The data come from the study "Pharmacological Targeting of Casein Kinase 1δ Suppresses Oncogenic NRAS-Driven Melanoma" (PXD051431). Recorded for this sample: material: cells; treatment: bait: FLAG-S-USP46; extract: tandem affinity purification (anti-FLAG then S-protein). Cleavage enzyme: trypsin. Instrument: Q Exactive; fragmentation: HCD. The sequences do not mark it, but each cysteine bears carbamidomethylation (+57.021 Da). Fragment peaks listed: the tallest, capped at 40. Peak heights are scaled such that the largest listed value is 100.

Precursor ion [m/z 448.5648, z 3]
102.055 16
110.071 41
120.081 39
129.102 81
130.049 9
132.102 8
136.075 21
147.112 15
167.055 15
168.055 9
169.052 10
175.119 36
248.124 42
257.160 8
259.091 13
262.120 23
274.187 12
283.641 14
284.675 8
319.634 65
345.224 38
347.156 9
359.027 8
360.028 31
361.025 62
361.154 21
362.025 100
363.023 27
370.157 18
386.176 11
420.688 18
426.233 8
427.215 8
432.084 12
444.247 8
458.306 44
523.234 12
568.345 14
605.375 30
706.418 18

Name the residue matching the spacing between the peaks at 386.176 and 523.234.
The spacing comes out at 137.058. That corresponds to histidine (H), residue mass 137.059.

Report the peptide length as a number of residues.
11 residues in total.

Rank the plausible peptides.
NRDHDTFLAVR (confidence 99%)

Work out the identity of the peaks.
y1	175.119
y2	274.187
y3	345.224
y4	458.306
y5	605.375
y6	706.418
b3	386.176
b4	523.234
b4^2	262.120
b5^2	319.634
b6^2	370.157
y2-NH3	257.160
b6-H2O^2	361.154
imm H	110.071
imm F	120.081

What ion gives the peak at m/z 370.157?
The signal at m/z 370.157 corresponds to b6^2, namely the first 6 residues (NRDHDT), charge 2+.

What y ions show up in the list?
y1, y2, y3, y4, y5 and y6.

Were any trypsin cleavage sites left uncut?
1 found, after R2.

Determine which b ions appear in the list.
b3, b4, b5 and b6.